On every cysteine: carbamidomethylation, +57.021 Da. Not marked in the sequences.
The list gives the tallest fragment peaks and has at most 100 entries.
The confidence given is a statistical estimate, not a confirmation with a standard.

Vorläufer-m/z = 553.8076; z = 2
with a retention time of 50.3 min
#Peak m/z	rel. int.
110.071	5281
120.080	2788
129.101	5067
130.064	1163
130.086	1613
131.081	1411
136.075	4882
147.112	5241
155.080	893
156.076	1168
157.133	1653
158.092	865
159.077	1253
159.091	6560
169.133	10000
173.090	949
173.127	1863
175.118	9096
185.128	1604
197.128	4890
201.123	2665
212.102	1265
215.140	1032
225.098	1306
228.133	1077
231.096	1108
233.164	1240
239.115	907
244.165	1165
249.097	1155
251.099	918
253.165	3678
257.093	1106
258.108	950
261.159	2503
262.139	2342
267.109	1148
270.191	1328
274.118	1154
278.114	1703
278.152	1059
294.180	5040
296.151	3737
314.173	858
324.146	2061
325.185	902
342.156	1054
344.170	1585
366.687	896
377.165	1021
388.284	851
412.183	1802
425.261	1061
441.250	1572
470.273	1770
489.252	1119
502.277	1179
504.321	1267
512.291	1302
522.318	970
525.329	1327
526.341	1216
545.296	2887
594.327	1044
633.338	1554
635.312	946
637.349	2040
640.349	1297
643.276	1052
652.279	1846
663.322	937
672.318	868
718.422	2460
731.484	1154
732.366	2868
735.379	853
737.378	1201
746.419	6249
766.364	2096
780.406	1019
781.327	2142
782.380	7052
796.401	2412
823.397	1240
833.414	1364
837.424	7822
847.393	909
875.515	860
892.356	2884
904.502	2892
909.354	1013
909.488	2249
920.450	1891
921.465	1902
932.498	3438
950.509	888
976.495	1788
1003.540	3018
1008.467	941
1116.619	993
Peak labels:
- 175.118: y1+
- 837.424: y6+
- 159.091: immonium W
- 746.419: b6+
- 136.075: immonium Y
- 253.165: b2-NH3+
- 932.498: b7+
- 904.502: a7+
- 545.296: precursor-NH3++
- 718.422: a6+
- 637.349: y4+
- 976.495: y7-NH3+
- 470.273: b4+
- 344.170: y2-NH3+
- 633.338: b5+
- 270.191: b2+
- 158.092: y1-NH3+
Candidates: {"LRAEYLWR": "95%"}
Modifications: none | Elemental formula: C52H79N15O12 | Calculated monoisotopic mass: 1105.6033 Da | Error: -2.4 ppm | Cleavages seen: 5 of 7 | Species: Homo sapiens | Observed mass: 1105.601 Da | Order not shown by the fragments: L1-R2, A3-E4

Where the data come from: Sample: Homo sapiens. Recorded for this sample: material: retinal pigment epithelium, organelle-enriched fraction; clinical group: early AMD (Minnesota Grading System stage 2). Proteins were cut into peptides with trypsin. The instrument was Orbitrap Fusion Lumos.